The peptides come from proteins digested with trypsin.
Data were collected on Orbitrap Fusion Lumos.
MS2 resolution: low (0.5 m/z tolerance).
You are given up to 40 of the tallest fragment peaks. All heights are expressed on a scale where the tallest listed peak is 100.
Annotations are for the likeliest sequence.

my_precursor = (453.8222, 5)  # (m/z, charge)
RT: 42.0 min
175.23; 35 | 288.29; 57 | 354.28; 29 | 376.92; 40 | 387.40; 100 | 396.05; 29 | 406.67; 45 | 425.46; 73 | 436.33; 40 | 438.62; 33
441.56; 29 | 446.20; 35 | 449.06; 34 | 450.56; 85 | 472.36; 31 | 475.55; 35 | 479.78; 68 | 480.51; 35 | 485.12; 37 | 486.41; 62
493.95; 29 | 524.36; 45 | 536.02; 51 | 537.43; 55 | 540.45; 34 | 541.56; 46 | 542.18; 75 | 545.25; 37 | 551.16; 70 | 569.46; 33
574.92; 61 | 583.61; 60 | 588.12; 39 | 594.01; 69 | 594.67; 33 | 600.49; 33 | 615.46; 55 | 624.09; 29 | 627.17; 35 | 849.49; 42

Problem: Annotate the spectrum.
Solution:
mz,ion
175.23,y1
288.29,y2
387.40,y3
486.41,y4
615.46,y5
849.49,y7
493.95,y8^2+
594.01,y10^2+
536.02,y13^3+
354.28,b3
524.36,b5
396.05,b7^2+
540.45,b9^2+
450.56,prec-H2O^5+

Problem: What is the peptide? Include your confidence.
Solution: HTDLGHEC[Carbamidomethyl]ESIHPHEVVLR (0.99)

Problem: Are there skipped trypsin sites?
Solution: None.